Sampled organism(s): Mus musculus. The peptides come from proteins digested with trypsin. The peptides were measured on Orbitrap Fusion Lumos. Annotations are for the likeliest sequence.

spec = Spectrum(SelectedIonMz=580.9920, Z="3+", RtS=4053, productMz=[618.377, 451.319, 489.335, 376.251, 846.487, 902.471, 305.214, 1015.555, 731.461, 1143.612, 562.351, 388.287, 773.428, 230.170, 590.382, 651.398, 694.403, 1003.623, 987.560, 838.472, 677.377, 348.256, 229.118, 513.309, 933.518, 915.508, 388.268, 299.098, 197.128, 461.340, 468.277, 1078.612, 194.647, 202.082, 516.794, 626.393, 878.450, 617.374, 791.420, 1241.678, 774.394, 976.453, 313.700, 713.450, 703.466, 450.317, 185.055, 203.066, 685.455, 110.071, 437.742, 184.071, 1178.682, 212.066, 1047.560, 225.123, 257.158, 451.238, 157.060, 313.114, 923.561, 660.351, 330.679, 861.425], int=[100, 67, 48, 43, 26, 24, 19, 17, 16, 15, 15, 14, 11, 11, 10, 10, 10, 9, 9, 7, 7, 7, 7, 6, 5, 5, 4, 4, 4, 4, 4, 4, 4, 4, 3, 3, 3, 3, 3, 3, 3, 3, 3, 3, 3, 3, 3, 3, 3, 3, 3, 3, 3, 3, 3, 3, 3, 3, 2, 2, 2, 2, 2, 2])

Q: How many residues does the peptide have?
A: Residue count: 10.

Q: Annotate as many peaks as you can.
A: [(451.32, "y1"), (694.40, "y3"), (376.25, "b1"), (489.34, "b2"), (618.38, "b3"), (731.46, "b4"), (846.49, "b5"), (933.52, "b6"), (1047.56, "b7"), (562.35, "y2-H2O"), (677.38, "y3-NH3"), (791.42, "y4-NH3"), (878.45, "y5-NH3"), (713.45, "b4-H2O"), (915.51, "b6-H2O"), (348.26, "a1"), (461.34, "a2"), (590.38, "a3"), (703.47, "a4"), (184.07, "internal SN-H2O"), (185.06, "internal DS-H2O"), (202.08, "internal SN"), (203.07, "internal DS"), (229.12, "internal LD"), (305.21, "tag ion")]

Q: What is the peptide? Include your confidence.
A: (+304.21)-ALELDSNNEK(+304.21), probability 0.99

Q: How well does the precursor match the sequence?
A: Theory gives m/z 580.9923; the error is then -0.5 ppm.

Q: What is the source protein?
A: Peptidyl-prolyl cis-trans isomerase FKBP4 (Fkbp4, P30416), residues 345 to 354.